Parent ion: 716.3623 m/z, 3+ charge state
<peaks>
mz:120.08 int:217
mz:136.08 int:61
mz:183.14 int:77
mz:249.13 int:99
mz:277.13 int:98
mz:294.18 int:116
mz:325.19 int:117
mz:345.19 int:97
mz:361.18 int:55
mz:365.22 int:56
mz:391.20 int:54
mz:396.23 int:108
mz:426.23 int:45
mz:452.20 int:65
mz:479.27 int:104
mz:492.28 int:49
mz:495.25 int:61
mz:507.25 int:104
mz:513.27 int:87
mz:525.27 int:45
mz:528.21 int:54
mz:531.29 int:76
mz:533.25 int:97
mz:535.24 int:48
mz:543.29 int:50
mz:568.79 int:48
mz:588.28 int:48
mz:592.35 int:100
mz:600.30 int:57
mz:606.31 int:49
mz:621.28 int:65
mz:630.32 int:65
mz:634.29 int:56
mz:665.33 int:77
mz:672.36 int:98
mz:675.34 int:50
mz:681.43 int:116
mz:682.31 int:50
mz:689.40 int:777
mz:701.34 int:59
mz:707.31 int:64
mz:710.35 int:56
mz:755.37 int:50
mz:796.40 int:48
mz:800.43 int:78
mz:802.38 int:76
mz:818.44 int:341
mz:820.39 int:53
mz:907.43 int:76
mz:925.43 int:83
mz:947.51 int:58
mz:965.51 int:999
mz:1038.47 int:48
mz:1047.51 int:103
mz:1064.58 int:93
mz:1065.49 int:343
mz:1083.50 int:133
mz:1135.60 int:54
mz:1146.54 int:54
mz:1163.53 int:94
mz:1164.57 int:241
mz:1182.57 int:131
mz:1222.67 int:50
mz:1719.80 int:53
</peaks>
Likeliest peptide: LGSSSVSGYSGTVFEPINAFK, 0.99
Modifications: none; Monoisotopic mass: 2146.0582 Da; Error: +3.2 ppm; Matched intensity: 66%; Bond coverage: 11 of 20; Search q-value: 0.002; Source protein: Endonuclease I (Fjoh_4723, A5FAQ0); Location: 163-183; Protein's organism: Flavobacterium johnsoniae; Observed mass: 2146.065 Da
Peak assignments: {"120.08": "imm(F)", "294.18": "y2", "325.19": "internal PIN", "365.22": "y3", "396.23": "internal PINA", "479.27": "y4", "513.27": "b6-H2O", "531.29": "b6", "592.35": "y5", "600.30": "b7-H2O", "672.36": "y6-NH3", "675.34": "b8", "689.40": "y6", "710.35": "parent-H2O 3+", "800.43": "y7-H2O", "818.44": "y7", "820.39": "b9-H2O", "907.43": "b10-H2O", "925.43": "b10", "947.51": "y8-H2O", "965.51": "y8", "1064.58": "y9", "1065.49": "b12-H2O", "1083.50": "b12", "1164.57": "b13-H2O", "1182.57": "b13", "1222.67": "y11"}

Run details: Sample species: Flavobacterium johnsoniae UW101. Recorded for this sample: strain: UW101. Protease for the digest: trypsin. Mass spectrometer used: TripleTOF 5600.